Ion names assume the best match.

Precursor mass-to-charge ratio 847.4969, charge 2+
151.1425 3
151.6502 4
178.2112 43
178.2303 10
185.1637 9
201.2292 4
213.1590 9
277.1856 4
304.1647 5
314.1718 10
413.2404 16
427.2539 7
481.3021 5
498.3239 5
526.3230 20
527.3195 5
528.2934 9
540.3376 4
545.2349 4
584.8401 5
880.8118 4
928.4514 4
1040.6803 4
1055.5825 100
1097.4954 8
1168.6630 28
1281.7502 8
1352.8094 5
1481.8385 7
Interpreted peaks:
| m/z | ion |
|---|---|
| 304.1647 | y(2)+ +ER |
| 1055.5825 | y(8)+ |
| 528.2934 | y(8)++ |
| 1168.6630 | y(9)+ +L |
| 584.8401 | y(9)++ |
| 1281.7502 | y(10)+ +L |
| 1352.8094 | y(11)+ +A |
| 1481.8385 | y(12)+ +E |
| 213.1590 | b(2)+ +VL |
| 413.2404 | b(4)+ +EA |
| 526.3230 | b(5)+ +L |
| 185.1637 | a(2)+ |
| 314.1718 | int LEA |
| 427.2539 | int LEAL |
Likeliest peptide: VLEALLPLK(+114.04)GLEER
Confidence: high
Runners-up: none
PTMs: a diglycine remnant of ubiquitin on K9; Elemental formula: C76H132N20O23; Theoretical neutral mass: 1692.9774 Da; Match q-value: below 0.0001; Protein match: Fatty acid synthase (FASN, P49327); Residues: 2383-2396; Order not shown by the fragments: V1-L2, P7-E12, E13-R14

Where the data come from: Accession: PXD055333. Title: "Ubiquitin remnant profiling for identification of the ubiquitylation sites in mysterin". Source species: Homo sapiens. Experimental condition: strain: HEK293T; material: cells; genotype: mysterin wild type overexpression; extract: K-ε-GG ubiquitin remnant peptide enrichment. The proteins were cleaved with trypsin. Recorded with HCD fragmentation (instrument: Orbitrap Fusion Lumos).